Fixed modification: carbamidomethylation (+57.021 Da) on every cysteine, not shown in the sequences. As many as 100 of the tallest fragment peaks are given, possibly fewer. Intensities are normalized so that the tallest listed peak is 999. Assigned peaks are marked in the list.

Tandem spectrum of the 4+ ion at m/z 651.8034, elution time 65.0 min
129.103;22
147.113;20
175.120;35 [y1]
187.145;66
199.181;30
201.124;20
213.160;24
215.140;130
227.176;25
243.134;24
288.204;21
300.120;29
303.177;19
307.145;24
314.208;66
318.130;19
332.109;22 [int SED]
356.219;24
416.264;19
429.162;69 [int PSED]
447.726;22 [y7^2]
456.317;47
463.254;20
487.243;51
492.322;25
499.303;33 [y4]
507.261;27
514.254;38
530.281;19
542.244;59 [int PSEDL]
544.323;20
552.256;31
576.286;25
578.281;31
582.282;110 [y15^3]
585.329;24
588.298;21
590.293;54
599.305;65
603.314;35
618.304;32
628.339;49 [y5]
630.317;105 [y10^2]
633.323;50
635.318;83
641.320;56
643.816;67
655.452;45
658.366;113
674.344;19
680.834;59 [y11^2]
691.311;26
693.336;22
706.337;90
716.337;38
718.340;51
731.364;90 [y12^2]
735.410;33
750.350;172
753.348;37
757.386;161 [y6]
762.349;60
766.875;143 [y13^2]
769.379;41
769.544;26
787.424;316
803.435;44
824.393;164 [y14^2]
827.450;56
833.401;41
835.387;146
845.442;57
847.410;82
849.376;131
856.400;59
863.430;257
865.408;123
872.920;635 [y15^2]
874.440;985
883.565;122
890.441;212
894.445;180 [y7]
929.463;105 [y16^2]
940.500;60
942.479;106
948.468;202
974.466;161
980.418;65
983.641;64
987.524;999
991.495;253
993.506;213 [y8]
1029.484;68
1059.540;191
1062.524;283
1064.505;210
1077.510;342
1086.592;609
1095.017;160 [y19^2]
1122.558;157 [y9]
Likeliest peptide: SGSSPSEDLPDATTHEVHEEINPR
Certainty: firm, 99%
Next best: nothing close
Share of listed intensity explained: 23% | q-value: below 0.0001 | Protein match: Holocytochrome c-type synthase (BN1205_014500, B9PY27) | Measured neutral mass: 2603.184 Da
Another precursor seems to contribute: TLVLSENQIQR [z=2] - b2 215.140, y2 303.177, b3 314.208, y3 416.264, y4 544.323, y5 658.366, y7 874.440, y8 987.524, y9 1086.592

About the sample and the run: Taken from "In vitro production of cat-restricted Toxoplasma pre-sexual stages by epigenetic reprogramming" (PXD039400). The study's record names Homo sapiens and Toxoplasma gondii RH. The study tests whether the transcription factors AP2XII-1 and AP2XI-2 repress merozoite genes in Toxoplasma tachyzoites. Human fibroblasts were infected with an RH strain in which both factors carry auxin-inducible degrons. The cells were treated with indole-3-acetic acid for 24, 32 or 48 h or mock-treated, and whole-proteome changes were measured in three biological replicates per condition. Conditions of this sample: strain: RH AP2XII-1 mAID / AP2XI-2 mAID; material: infected human foreskin fibroblast cells; genotype: AP2XII-1 and AP2XI-2 conditional double knockdown (auxin-inducible degron); treatment: indole-3-acetic acid (AP2 depletion); time: 48 h; medium: DMEM with 10% fetal bovine serum. Protease used: trypsin. Run on Q Exactive HF.